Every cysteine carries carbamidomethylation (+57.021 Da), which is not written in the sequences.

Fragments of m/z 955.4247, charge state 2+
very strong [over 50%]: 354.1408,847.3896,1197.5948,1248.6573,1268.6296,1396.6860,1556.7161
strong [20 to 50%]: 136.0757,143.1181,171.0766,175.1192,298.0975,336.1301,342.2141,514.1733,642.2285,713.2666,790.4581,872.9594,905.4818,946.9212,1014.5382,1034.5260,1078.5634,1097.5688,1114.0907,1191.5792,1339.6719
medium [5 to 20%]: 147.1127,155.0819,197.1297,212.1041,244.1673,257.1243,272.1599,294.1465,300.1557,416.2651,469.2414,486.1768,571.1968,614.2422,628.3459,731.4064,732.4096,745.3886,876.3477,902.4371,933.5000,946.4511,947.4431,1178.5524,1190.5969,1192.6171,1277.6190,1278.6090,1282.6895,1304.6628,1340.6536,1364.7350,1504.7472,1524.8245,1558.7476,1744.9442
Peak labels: {"y1+": 175.12, "y3+": 416.27, "y6+": 790.46, "y7+": 905.48, "y8+": 1034.53, "y9+": 1197.59, "y10+": 1268.63, "y11+": 1339.67, "y12+": 1396.69, "y13+": 1556.72, "y14++": 847.39, "b3+": 354.14, "b4+": 514.17, "b5+": 571.20, "b6+": 642.23, "b7+": 713.27, "b3-H2O+": 336.13, "a4+": 486.18, "prec-NH3++": 946.92, "HC internal": 298.10, "imm Y": 136.08}
Ranked matches: {"SEHCGAAYEDFNIQLR": "very strong"}
Formula: C81H120N24O28S
Calculated monoisotopic mass: 1908.8425 Da
Error: -4.0 ppm
Explained intensity: 52%
Bond coverage: 11 of 15
Species: Homo sapiens
Precursor neutral mass: 1908.835 Da
Stretches of unproven order: S1-E2, F11-I13, Q14-L15

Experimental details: Species sampled: Homo sapiens. Recorded for this sample: material: lung tissue; clinical group: lung adenocarcinoma tumor; method: nanoLC-MS/MS, Q Exactive Plus, data-dependent, label-free. Fragmentation technique: HCD.